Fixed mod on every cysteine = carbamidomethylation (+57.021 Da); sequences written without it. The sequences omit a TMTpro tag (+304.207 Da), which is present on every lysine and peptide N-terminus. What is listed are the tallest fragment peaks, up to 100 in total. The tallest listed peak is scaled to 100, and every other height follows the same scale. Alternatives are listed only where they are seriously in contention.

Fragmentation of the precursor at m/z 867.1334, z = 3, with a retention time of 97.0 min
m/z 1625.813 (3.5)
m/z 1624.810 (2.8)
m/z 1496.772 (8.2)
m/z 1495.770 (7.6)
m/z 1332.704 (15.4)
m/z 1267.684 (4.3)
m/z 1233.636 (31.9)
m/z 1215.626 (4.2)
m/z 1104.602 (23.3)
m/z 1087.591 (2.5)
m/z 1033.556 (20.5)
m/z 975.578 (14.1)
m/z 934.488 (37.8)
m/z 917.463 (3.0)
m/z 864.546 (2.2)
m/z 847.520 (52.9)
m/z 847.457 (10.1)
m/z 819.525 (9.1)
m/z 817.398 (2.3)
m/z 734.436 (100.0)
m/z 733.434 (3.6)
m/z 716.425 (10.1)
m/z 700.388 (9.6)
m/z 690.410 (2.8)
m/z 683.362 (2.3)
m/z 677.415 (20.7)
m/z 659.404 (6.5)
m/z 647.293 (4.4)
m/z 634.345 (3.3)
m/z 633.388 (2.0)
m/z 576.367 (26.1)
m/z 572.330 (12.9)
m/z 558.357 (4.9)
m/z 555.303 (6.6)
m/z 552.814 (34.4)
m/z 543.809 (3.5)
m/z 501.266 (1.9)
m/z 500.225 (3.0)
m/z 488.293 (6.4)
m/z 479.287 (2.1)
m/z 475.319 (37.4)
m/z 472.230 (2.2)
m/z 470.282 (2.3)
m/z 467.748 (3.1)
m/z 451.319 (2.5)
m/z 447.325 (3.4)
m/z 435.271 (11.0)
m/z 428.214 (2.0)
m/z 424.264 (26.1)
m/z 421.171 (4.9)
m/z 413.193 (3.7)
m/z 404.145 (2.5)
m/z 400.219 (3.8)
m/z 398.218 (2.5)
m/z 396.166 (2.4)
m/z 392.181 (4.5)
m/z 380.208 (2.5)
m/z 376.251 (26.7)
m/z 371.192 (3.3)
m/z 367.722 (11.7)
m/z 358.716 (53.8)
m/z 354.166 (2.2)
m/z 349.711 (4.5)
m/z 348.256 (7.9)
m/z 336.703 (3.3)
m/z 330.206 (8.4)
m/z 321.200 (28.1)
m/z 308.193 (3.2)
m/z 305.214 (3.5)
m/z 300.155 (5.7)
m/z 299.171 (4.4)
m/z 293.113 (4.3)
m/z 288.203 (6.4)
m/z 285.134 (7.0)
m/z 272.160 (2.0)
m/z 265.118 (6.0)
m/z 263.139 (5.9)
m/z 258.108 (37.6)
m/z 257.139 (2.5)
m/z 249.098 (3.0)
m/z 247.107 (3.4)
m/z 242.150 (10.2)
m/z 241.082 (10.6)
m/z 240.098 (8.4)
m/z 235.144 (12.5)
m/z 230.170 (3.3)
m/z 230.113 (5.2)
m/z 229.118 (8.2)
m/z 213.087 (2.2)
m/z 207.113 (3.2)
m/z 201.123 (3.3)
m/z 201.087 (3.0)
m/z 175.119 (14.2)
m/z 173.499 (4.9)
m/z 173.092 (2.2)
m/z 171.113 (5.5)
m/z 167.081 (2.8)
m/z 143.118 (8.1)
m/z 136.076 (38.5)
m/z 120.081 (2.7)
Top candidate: AVTTGLQEYVEAVSFQHFIR
ID confidence: confident
Close rivals: none in contention
PTMs: only the fixed ones; Elemental formula: C113[13C]7H184N28[15N]2O34; Calculated monoisotopic mass: 2598.3767 Da; Cleavages seen: 17 of 19; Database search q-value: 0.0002; Taxon: Rattus norvegicus
Labelled peaks: Imm-F at 120.081 | Imm-Y at 136.076 | internal-GL-CO at 143.118 | internal-GL at 171.113 | internal-EA-CO at 173.092 | y1 at 175.119 | internal-EA at 201.087 | internal-VT at 201.123 | internal-VE at 229.118 | internal-QE-CO at 230.113 | internal-YV-CO at 235.144 | internal-QE-H2O at 240.098 | internal-LQ at 242.150 | internal-HF-CO at 257.139 | internal-QE at 258.108 | internal-YV at 263.139 | internal-EY-CO at 265.118 | internal-TGL at 272.160 | internal-HF at 285.134 | y2 at 288.203 | internal-EY at 293.113 | internal-GLQ at 299.171 | internal-VEA at 300.155 | whole tag at 305.214 | a1 at 348.256 | internal-LQE at 371.192 | b1 at 376.251 | internal-EYV at 392.181 | internal-HFI at 398.218 | internal-TGLQ at 400.219 | internal-FQH at 413.193 | internal-QEY at 421.171 | internal-GLQE at 428.214 | y3 at 435.271 | a2 at 447.325 | y7++ at 467.748 | b2 at 475.319 | internal-SFQH at 500.225 | y4-NH3 at 555.303 | b3-H2O at 558.357 | y4 at 572.330 | b3 at 576.367 | b4-H2O at 659.404 | b4 at 677.415 | y5-NH3 at 683.362 | y5 at 700.388 | b5-H2O at 716.425 | b5 at 734.436 | a6 at 819.525 | y6 at 847.457 | b6 at 847.520 | y7-NH3 at 917.463 | y7 at 934.488 | b7 at 975.578 | y8 at 1033.556 | b8-NH3 at 1087.591 | y10-H2O at 1215.626 | y10 at 1233.636 | b9 at 1267.684 | y11 at 1332.704 | y13 at 1624.810 | y13 13C at 1625.813

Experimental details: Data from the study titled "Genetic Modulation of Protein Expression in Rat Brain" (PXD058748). The sample was taken from Rattus norvegicus. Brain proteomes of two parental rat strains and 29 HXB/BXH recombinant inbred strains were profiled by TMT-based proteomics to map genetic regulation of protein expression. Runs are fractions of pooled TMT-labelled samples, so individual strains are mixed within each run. The sample: material: whole brain. For digestion, trypsin was used. Spectra were recorded on Orbitrap Fusion using HCD fragmentation.